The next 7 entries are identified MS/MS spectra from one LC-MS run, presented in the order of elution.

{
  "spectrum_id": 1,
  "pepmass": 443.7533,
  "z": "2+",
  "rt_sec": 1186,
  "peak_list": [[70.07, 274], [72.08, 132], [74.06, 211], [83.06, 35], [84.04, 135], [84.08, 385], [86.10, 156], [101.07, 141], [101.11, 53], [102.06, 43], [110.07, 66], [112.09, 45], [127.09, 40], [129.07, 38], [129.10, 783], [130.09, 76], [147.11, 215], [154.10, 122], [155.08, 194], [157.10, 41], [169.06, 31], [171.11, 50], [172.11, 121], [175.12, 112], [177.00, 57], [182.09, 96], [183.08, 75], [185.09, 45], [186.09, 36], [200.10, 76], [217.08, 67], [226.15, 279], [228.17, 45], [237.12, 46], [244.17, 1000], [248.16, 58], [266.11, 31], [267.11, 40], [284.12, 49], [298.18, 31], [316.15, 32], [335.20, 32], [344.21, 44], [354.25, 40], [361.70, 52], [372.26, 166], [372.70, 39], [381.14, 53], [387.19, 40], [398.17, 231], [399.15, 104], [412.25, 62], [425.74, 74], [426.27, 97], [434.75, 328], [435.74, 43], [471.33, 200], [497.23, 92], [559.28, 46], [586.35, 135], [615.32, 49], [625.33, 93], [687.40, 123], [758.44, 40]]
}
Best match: QATDVKPK
Confidence: very strong
Mods: none
Molecular formula: C38H67N11O13
Monoisotopic mass: 885.4920 Da
Error: +0.1 ppm
Bonds covered: 7 of 7
Residues whose order the peaks leave open: none
Assignments: y2 = 244.17; y1-H2O = 129.10; Imm-K-NH3 = 84.08; prec-H2O 2+ = 434.75; y2-H2O = 226.15; Imm-P = 70.07; b4-H2O = 398.17; y1 = 147.11; Imm-T = 74.06; y4 = 471.33; y3 = 372.26; a1 = 101.07; y5 = 586.35; Imm-Q-NH3 = 84.04; Imm-V = 72.08; y6 = 687.40; a2 = 172.11; b4-NH3 = 399.15; b2-H2O = 182.09; b6-H2O = 625.33; b5-H2O = 497.23; b2 = 200.10; y1-NH3 = 130.09; b2-NH3 = 183.08; int(TD) = 217.08; Imm-K = 101.11; b7-H2O 2+ = 361.70; b3-NH3 = 284.12; int(VK) = 228.17; y6 2+ = 344.21; int(ATDV) = 387.19; y3-H2O = 354.25; y7 = 758.44; int(TDV) = 316.15; y6-H2O 2+ = 335.20

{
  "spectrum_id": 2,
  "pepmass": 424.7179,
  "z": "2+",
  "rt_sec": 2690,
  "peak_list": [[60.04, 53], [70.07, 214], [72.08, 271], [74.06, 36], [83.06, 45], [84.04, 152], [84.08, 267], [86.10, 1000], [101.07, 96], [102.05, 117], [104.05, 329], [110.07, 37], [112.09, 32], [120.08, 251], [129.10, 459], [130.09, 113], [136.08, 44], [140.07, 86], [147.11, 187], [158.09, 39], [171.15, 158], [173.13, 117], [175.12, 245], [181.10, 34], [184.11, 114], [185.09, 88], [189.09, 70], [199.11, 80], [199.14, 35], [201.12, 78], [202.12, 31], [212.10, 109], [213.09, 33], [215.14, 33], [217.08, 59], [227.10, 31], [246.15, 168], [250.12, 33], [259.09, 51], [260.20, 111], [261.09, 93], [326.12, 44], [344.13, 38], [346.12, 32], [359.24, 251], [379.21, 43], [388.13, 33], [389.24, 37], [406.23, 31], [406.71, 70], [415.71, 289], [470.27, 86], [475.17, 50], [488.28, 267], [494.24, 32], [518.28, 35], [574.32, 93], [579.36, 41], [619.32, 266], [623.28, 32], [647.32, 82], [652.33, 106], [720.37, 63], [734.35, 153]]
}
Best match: QTMELAR
Confidence: very strong
Mods: none
Molecular formula: C34H61N11O12S
Monoisotopic mass: 847.4222 Da
Error: -1.1 ppm
Bonds covered: 6 of 6
Residues whose order the peaks leave open: none
Assignments: Imm-L/I = 86.10; Imm-M = 104.05; prec-H2O 2+ = 415.71; y4 = 488.28; y5 = 619.32; y3 = 359.24; y1 = 175.12; y2 = 246.15; Imm-E-H2O = 84.04; Imm-E = 102.05; b2-H2O = 212.10; a1 = 101.07; int(ME) = 261.09; y4-H2O = 470.27; y6 = 720.37; y1-NH3 = 158.09; b3-NH3 = 344.13; Imm-T = 74.06; b2-NH3 = 213.09; Imm-R-NH3 = 112.09; a2 = 202.12

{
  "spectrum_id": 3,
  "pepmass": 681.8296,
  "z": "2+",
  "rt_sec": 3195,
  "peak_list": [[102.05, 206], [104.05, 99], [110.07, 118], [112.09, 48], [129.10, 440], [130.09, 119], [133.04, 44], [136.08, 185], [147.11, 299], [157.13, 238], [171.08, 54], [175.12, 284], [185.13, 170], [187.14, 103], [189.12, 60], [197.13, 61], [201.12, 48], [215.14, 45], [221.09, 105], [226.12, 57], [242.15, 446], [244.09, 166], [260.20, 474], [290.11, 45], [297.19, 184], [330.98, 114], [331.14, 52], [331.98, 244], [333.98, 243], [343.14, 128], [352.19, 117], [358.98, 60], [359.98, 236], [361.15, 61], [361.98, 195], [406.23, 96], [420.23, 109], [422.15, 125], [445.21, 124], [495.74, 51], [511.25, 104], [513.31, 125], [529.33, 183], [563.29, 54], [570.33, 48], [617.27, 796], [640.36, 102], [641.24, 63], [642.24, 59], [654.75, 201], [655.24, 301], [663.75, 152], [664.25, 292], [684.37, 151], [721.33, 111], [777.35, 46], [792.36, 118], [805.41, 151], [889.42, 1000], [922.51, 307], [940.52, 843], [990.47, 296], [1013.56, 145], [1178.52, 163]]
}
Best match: LAGMTPAGEESTAK
Confidence: very strong
Mods: none
Molecular formula: C56H95N15O22S
Monoisotopic mass: 1361.6497 Da
Error: -3.7 ppm
Bonds covered: 8 of 13
Residues whose order the peaks leave open: L1-A2, G8-E10, S11-A13
Assignments: y9 = 889.42; b3 = 242.15; y1-H2O = 129.10; y1 = 147.11; y10 = 990.47; a2 = 157.13; Imm-E = 102.05; b2 = 185.13; y12 = 1178.52; y9 2+ = 445.21; y1-NH3 = 130.09; y8 = 792.36; y7 = 721.33; Imm-M = 104.05; y4 = 406.23; int(AGMT) = 361.15; int(PAG) = 226.12; y10 2+ = 495.74; y2-NH3 = 201.12; int(GMT) = 290.11

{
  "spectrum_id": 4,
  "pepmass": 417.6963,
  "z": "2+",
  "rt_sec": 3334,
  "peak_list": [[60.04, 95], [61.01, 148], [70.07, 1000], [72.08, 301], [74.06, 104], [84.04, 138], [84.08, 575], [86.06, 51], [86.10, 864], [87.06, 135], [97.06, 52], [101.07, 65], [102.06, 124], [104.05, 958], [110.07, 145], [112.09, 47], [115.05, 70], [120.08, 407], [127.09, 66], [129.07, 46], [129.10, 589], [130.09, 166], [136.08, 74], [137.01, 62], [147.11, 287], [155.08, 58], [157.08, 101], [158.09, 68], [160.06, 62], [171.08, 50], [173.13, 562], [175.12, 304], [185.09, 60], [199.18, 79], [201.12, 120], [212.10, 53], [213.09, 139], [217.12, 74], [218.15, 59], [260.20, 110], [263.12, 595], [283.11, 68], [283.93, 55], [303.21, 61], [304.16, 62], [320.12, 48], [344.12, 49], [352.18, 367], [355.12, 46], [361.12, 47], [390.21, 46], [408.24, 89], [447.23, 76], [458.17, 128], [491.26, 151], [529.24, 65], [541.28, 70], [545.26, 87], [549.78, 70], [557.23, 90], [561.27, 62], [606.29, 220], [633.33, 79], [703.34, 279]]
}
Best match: MPDMNVK
Confidence: strong
Mods: none
Molecular formula: C34H59N9O11S2
Monoisotopic mass: 833.3775 Da
Error: +0.6 ppm
Bonds covered: 4 of 6
Residues whose order the peaks leave open: M4-V6
Assignments: Imm-P = 70.07; Imm-M = 104.05; y1-H2O = 129.10; Imm-K-NH3 = 84.08; y6 2+ = 352.18; Imm-V = 72.08; y1 = 147.11; y6 = 703.34; y5 = 606.29; y1-NH3 = 130.09; y4 = 491.26; Imm-N = 87.06; int(PDMN) = 458.17; int(PDMNV) = 557.23; b3 = 344.12; int(DMN) = 361.12

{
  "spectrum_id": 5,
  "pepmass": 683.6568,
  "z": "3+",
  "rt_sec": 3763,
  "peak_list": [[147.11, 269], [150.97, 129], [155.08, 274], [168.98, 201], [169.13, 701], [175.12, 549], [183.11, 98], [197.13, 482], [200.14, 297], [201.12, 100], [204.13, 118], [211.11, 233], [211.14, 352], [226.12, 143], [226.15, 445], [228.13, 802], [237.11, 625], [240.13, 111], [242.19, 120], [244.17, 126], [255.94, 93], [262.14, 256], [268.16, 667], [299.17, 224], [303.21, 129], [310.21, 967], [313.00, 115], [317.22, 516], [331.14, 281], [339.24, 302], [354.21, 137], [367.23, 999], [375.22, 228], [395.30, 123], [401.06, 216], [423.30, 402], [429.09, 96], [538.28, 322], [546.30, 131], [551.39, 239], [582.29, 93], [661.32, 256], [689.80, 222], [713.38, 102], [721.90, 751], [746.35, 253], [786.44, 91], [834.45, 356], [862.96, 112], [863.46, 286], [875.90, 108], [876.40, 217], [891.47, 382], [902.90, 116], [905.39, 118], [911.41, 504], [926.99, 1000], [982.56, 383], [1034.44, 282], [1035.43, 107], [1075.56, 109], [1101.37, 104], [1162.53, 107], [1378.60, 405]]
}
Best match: VQAMQISEKEEDDNEKR
Confidence: very strong
Mods: none
Molecular formula: C82H137N25O34S
Monoisotopic mass: 2047.9480 Da
Error: +0.3 ppm
Bonds covered: 11 of 16
Protein match: Protein CDV3 homolog isoform b (CDV3, F7HMA2)
Residues whose order the peaks leave open: V1-Q2, M4-Q5, S7-E8, E11-D12, N14-E15
Assignments: b2 = 228.13; y1 = 175.12; y15 2+ = 911.41; y11 = 1378.60; a2 = 200.14; y8 = 1034.44; int(QAM) = 331.14; y5 = 661.32; y12 2+ = 746.35; b2-NH3 = 211.11; b3 = 299.17; y11 2+ = 689.80; y14 2+ isotope = 876.40; y4 = 546.30; y2 = 303.21; y7 = 905.39; y15-NH3 2+ = 902.90; y14 2+ = 875.90; y9 = 1162.53

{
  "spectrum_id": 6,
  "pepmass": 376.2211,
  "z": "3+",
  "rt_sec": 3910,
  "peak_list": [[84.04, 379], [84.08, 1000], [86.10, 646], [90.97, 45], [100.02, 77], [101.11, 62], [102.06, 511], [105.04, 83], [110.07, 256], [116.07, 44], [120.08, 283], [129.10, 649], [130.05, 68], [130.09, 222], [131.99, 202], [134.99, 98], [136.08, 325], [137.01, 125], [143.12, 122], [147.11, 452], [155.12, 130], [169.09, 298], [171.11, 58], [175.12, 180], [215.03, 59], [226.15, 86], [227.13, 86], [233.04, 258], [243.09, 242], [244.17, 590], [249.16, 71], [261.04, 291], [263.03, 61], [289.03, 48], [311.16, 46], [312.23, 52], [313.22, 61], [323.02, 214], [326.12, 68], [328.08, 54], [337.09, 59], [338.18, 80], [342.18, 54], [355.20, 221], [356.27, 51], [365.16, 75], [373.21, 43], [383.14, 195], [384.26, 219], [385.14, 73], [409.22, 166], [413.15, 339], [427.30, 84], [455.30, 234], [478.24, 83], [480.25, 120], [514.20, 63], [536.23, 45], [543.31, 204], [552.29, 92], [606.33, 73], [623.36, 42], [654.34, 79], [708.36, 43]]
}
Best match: KLAAAEGLEPK
Confidence: very strong
Mods: none
Molecular formula: C50H87N13O16
Monoisotopic mass: 1125.6394 Da
Error: +1.9 ppm
Bonds covered: 7 of 10
Residues whose order the peaks leave open: K1-A3, G7-L8
Assignments: Imm-K-NH3 = 84.08; y1-H2O = 129.10; Imm-L/I = 86.10; y2 = 244.17; Imm-E = 102.06; y1 = 147.11; Imm-E-H2O = 84.04; b5 = 455.30; y1-NH3 = 130.09; y3-H2O = 355.20; b4 = 384.26; y5 = 543.31; y2-H2O = 226.15; a5 = 427.30; y6-H2O = 654.34; a1 = 101.11; b3 = 313.22; a4 = 356.27; y3 = 373.21

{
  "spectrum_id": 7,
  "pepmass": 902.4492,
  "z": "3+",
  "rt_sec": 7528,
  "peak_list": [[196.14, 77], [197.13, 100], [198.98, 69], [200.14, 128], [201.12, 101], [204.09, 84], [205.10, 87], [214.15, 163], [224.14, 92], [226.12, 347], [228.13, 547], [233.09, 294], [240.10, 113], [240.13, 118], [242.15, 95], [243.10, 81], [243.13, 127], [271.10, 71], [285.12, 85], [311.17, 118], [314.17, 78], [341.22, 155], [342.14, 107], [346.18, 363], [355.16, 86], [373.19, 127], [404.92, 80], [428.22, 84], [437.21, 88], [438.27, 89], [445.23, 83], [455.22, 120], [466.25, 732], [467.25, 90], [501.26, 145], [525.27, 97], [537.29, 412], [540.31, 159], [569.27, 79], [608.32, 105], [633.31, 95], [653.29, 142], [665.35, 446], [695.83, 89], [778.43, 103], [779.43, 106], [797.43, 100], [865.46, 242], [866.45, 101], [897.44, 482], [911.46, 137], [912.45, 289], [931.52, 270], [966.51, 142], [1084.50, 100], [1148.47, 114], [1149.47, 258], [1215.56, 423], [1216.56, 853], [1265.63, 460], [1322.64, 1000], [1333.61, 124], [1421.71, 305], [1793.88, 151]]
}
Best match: GSGSALGGPLDPQFVGPSDTSLGAAPGHR
Confidence: strong
Mods: none
Molecular formula: C116H181N35O40
Monoisotopic mass: 2704.3205 Da
Error: +1.9 ppm
Bonds covered: 12 of 28
Protein match: FYVE, RhoGEF and PH domain-containing protein 1 (FGD1, I2CTY0)
Residues whose order the peaks leave open: G1-L10, P12-F14, P17-D19, P26-R29
Assignments: y14 = 1322.64; y4 = 466.25; int(LGG) = 228.13; y18 2+ = 897.44; y13 = 1265.63; y7 = 665.35; y5 = 537.29; int(PQ) = 226.12; y15 = 1421.71; b11 = 912.45; y9 = 865.46; y18 = 1793.88; y10 = 966.51; int(PQF) = 373.19; b6-H2O = 455.22; int(AAP) = 240.13; b5-H2O = 342.14; y6 = 608.32; y8 = 778.43; int(SL) = 201.12; b10 = 797.43; int(ALG) = 242.15; y13 2+ = 633.31; b8-H2O = 569.27; b4-H2O = 271.10

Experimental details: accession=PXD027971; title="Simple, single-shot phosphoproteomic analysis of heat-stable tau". Organisms in this study: Macaca mulatta and Rattus norvegicus. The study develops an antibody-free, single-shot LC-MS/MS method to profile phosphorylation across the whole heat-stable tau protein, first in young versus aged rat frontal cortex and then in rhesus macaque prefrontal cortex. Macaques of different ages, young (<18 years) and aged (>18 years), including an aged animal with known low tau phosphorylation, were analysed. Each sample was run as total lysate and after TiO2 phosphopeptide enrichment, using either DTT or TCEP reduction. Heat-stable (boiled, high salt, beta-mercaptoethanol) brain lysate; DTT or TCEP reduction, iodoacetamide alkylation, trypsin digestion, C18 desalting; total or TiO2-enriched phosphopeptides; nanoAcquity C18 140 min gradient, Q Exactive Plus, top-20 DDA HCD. Conditions of this sample: material: dorsolateral prefrontal cortex; time: 19.5 years of age; age group: aged, low tau phosphorylation; extract: heat-stable fraction, total lysate (unenriched). Digestion was done with trypsin.